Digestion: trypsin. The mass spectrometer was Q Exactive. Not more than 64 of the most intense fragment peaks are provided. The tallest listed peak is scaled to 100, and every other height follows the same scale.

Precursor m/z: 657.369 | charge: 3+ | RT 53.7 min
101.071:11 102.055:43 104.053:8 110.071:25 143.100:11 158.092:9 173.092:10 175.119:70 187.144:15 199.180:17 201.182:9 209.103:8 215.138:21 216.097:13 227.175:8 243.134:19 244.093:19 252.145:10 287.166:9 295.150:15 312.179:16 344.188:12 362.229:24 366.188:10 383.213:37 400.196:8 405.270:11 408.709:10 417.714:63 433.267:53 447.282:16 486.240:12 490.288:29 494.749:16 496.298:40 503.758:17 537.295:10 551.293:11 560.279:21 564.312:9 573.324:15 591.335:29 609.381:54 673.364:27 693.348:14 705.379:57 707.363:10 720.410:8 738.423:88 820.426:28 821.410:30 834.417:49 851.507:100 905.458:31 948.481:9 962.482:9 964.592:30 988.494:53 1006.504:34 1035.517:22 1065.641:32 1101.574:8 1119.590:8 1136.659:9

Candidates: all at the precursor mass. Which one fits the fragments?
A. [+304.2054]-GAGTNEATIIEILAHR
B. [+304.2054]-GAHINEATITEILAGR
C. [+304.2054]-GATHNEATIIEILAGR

Option A, [+304.2054]-GAGTNEATIIEILAHR.

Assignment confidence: 0.99
Explained peaks:
102.055  imm. E
110.071  imm. H
158.092  y1-NH3
173.092  int. AT
175.119  y1
187.144  int. TI-CO
199.180  int. II-CO
209.103  int. AH
215.138  int. TI
216.097  int. TN
227.175  int. II
243.134  int. IE
244.093  int. NE
295.150  y2-NH3
312.179  y2
362.229  b1
366.188  y3-NH3
383.213  y3
405.270  a2
433.267  b2
490.288  b3
496.298  y4
573.324  b4-H2O
591.335  b4
609.381  y5
705.379  b5
720.410  y6-H2O
738.423  y6
834.417  b6
851.507  y7
905.458  b7
964.592  y8
988.494  b8-H2O
1006.504  b8
1065.641  y9
1101.574  b9-H2O
1119.590  b9
1136.659  y10